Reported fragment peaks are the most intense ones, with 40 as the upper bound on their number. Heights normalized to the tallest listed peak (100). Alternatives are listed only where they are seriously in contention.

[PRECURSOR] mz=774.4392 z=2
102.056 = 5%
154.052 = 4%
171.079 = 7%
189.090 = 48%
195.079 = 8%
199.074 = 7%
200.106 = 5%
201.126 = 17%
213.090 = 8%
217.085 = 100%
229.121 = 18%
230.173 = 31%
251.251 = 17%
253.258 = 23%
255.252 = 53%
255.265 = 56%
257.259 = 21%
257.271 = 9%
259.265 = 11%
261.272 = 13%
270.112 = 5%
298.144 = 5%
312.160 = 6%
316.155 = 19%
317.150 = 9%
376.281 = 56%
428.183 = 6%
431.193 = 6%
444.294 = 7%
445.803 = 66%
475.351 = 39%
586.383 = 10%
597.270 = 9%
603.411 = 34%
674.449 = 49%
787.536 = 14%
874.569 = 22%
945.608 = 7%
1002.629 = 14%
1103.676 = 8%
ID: SEVETGASLAQVK[TMT6plex]
Confidence: 90%
Mods: a TMT 6/10/11-plex tag on K13; Error: +15.0 ppm; Matched intensity: 61%; Bond coverage: 11 of 12; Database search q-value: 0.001
Peak identities: {"imm. E": 102.056, "a2": 189.090, "b2-H2O": 199.074, "AQ internal": 200.106, "SL internal": 201.126, "b2": 217.085, "EV internal": 229.121, "intact tag": 230.173, "b3-H2O": 298.144, "b3": 316.155, "TGAS internal": 317.150, "y1": 376.281, "y2": 475.351, "y3-NH3": 586.383, "y3": 603.411, "y4": 674.449, "y5": 787.536, "y6": 874.569, "y7": 945.608, "y8": 1002.629, "y9": 1103.676}

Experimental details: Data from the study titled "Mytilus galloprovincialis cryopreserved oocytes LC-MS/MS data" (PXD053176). Derived from Mytilus galloprovincialis. Sample details: material: oocytes; multiplexed conditions: seawater control, DMSO 1.5 M, ethylene glycol 1.5 M, each cryoprotectant with flash freezing or monitored slow freezing; fraction: 8. The peptides come from proteins digested with trypsin. Spectra from LTQ Orbitrap Elite.